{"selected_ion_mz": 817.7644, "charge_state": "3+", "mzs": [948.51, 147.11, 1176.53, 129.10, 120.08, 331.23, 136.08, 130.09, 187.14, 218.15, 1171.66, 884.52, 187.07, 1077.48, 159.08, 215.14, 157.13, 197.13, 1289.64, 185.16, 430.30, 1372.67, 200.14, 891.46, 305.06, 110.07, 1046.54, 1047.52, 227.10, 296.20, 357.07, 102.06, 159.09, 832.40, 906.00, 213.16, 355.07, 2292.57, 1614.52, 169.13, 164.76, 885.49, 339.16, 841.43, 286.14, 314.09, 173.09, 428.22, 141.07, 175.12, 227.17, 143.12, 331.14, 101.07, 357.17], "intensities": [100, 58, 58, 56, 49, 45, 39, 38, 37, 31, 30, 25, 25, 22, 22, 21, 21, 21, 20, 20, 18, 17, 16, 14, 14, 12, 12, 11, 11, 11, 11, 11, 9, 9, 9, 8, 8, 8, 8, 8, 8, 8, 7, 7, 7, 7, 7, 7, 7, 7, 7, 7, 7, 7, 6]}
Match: GEGPEDLHELVLTLGSQM[Oxidation]VVLAK
Confidence in the match: 0.90
Mods: oxidation on M18
Chemical formula: C107H179N27O36S
Precursor error: -0.5 ppm
Share of listed intensity explained: 60%
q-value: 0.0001
Precursor neutral mass: 2450.271 Da
Order taken from the database: G1-E2, G3-L10, V11-L12, T13-L14, G15-V19
Matched peaks: 101.07 Imm-Q, 102.06 Imm-E, 110.07 Imm-H, 129.10 y1-H2O+, 130.09 y1-NH3+, 147.11 y1+, 159.08 a2+, 185.16 int. LV-CO, 187.07 b2+, 187.14 int. LT-CO, 197.13 int. LT-H2O, 200.14 y2-H2O+, 213.16 int. LV, 215.14 int. LT, 218.15 y2+, 227.10 int. PE, 331.23 y3+, 430.30 y4+, 884.52 y9-CH4SO+, 948.51 y9+, 1077.48 b10+, 1289.64 b12+, 1372.67 b13-H2O+

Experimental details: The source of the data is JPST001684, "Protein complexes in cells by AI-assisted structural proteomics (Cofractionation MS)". The biological source of the sample is Bacillus subtilis subsp. subtilis str. 168. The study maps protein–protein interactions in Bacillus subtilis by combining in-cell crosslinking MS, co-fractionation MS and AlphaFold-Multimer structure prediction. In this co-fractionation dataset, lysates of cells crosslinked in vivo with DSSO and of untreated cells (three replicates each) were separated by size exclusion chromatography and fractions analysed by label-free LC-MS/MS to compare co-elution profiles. Experimental condition: strain: 168. Protein digestion was performed with trypsin. Instrument = Q Exactive.